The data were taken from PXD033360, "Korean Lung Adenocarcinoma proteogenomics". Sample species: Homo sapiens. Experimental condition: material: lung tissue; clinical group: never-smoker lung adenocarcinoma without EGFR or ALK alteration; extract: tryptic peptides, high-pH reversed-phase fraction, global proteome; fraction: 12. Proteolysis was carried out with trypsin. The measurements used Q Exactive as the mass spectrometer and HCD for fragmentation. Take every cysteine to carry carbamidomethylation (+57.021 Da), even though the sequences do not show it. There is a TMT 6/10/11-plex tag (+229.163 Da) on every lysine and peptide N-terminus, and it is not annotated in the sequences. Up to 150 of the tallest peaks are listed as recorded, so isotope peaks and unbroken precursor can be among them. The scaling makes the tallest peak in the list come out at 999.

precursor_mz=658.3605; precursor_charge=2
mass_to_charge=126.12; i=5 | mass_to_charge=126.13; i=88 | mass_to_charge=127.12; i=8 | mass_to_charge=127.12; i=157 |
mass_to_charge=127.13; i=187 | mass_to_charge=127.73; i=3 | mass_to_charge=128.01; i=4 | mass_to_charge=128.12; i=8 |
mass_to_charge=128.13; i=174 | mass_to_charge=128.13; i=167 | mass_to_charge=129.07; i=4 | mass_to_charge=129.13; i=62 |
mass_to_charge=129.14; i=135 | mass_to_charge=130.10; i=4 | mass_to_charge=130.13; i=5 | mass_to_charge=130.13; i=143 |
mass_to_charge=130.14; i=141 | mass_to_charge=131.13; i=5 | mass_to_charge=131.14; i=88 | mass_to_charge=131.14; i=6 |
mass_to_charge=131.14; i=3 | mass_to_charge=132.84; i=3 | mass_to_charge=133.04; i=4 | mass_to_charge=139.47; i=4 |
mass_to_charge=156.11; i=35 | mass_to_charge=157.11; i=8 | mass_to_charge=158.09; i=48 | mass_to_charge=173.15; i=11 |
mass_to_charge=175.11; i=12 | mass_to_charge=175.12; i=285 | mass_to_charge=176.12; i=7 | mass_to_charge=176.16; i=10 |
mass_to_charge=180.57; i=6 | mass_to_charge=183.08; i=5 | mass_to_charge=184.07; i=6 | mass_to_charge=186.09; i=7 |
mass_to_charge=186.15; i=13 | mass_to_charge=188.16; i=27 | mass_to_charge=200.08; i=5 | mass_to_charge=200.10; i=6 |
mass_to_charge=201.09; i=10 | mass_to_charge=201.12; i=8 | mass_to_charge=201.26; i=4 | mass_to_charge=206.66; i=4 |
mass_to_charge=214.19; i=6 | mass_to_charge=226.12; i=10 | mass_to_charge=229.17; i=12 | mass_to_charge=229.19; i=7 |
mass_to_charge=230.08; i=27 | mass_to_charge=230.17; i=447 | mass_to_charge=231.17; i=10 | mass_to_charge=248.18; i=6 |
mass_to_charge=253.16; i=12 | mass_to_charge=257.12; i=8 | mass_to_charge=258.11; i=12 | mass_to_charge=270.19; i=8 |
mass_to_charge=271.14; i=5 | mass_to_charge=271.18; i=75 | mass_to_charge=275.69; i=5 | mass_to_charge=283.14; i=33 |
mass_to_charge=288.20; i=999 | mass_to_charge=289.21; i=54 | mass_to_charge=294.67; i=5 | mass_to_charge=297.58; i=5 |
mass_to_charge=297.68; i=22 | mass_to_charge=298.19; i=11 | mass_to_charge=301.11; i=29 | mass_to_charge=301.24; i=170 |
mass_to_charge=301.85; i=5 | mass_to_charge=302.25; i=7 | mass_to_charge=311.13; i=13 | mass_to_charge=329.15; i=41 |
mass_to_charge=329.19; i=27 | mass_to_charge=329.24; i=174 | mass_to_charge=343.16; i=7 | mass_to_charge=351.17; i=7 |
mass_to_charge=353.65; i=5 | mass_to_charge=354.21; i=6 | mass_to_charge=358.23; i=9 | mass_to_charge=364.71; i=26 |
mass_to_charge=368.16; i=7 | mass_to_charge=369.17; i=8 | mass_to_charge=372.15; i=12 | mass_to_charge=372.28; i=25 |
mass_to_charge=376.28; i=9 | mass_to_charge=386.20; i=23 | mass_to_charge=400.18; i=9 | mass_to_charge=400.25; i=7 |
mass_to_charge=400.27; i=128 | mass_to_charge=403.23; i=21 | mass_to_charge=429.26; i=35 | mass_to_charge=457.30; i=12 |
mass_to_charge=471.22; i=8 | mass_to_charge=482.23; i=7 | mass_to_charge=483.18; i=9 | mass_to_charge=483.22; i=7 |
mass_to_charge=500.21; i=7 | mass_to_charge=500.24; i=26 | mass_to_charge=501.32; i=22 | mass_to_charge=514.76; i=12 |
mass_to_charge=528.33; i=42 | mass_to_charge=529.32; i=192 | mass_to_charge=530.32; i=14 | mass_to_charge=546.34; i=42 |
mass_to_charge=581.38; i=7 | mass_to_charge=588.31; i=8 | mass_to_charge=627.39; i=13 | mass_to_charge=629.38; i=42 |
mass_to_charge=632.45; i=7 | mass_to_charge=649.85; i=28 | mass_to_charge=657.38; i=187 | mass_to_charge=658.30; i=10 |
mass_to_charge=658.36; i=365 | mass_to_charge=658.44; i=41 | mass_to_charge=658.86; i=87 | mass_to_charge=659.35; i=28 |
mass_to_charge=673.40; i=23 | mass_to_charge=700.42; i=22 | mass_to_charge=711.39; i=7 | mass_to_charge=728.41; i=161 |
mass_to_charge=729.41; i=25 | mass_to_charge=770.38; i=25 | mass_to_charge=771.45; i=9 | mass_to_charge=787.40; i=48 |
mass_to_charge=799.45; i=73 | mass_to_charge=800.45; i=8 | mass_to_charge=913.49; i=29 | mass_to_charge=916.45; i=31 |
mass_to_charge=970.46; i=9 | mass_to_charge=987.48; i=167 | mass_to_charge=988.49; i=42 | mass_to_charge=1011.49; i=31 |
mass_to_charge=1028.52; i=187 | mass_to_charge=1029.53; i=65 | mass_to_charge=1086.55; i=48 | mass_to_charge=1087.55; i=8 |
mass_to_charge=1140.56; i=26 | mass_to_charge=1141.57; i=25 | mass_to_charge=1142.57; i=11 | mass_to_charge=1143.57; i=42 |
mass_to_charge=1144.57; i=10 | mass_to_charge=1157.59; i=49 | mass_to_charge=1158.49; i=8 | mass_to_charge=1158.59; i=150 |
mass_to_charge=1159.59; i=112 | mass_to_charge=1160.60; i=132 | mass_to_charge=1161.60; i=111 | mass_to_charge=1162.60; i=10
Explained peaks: 175.12 y1+ +R, 288.20 y2+ +L, 403.23 y3+ +D, 588.31 y5+ +AN, 787.40 y7+ +QA, 916.45 y8+ +E, 987.48 y9+ +A, 329.24 b1+ +V, 400.27 b2+ +A, 529.32 b3+ +E, 728.41 b5+ +QA, 799.45 b6+ +A, 913.49 b7+ +N, 1028.52 b8+ +D, 157.11 y1-H2O+, 158.09 y1-NH3+, 270.19 y2-H2O+, 271.18 y2-NH3+, 386.20 y3-NH3+, 500.24 y4-NH3+, 770.38 y7-NH3+, 970.46 y9-NH3+, 711.39 b5-NH3+, 1011.49 b8-NH3+, 301.24 a1+, 372.28 a2+, 501.32 a3+, 700.42 a5+, 771.45 a6+, 649.85 precursor-NH3++, 658.36 precursor++, 183.08 int. AE-H2O, 186.09 int. AN, 200.10 int. QA, 201.09 int. AE, 230.08 int. ND, 257.12 int. AAN, 258.11 int. EQ, 271.14 int. QAA, 301.11 int. AND, 311.13 int. AEQ-H2O, 329.15 int. AEQ, 343.16 int. NDL, 372.15 int. AAND, 400.18 int. AEQA, 230.17 intact tag, 126.12 reporter ion, 126.13 reporter ion, 127.12 reporter ion, 127.12 reporter ion, 127.13 reporter ion, 128.12 reporter ion, 128.13 reporter ion, 128.13 reporter ion, 129.13 reporter ion, 129.14 reporter ion, 130.13 reporter ion, 130.13 reporter ion, 130.14 reporter ion, 131.13 reporter ion, 131.14 reporter ion, 131.14 reporter ion, 131.14 reporter ion, 176.12 y1+ iso1, 231.17 intact tag iso1, 289.21 y2+ iso1, 302.25 a1+ iso1, 530.32 b3+ iso1, 658.86 precursor++ iso1, 729.41 b5+ iso1, 800.45 b6+ iso1, 988.49 y9+ iso1, 1029.53 b8+ iso1
Best candidate: VAEQAANDLR
Estimated probability: 99%
Chemical formula: C52[13C]4H95N16[15N]O19; Intensity explained: 77%; Organism: Homo sapiens